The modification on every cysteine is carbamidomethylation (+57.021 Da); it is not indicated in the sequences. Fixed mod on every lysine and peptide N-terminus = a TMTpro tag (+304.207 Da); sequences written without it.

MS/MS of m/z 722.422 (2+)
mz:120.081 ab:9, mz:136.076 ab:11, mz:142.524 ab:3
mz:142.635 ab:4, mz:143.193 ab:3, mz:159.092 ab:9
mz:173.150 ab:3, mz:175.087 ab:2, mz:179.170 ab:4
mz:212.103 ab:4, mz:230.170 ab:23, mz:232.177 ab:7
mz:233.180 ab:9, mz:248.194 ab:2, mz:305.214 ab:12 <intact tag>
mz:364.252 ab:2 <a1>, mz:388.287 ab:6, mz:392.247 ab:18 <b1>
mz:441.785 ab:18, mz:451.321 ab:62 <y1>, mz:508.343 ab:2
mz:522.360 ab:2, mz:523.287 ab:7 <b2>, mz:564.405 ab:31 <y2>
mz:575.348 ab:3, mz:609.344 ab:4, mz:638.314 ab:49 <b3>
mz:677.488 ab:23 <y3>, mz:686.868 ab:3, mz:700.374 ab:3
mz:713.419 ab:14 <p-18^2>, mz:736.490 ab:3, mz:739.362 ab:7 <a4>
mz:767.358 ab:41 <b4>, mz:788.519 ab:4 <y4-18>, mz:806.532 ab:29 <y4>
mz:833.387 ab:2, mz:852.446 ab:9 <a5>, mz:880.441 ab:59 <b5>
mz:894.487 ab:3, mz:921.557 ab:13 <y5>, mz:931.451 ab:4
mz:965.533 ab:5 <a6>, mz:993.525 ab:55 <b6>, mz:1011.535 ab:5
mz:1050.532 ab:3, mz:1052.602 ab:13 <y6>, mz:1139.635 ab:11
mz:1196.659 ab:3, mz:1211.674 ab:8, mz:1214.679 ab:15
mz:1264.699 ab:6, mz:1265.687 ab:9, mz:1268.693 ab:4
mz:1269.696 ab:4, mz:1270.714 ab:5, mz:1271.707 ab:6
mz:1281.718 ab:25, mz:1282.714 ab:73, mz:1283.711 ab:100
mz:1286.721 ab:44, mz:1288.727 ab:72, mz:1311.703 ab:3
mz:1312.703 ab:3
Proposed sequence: SMDELLK
Estimated confidence: 99%
Other candidates: none
Modifications: only the fixed ones; Elemental formula: C51[13C]14H112N10[15N]4O19S; Calculated monoisotopic mass: 1442.8300 Da; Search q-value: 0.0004; Order taken from the database: none

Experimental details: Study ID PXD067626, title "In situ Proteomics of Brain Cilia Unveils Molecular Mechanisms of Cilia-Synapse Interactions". Biological source: Mus musculus. Experimental condition: extract: streptavidin-enriched biotinylated proteins; fraction: fraction 6. Enzymatic digestion was performed using trypsin. These are HCD spectra.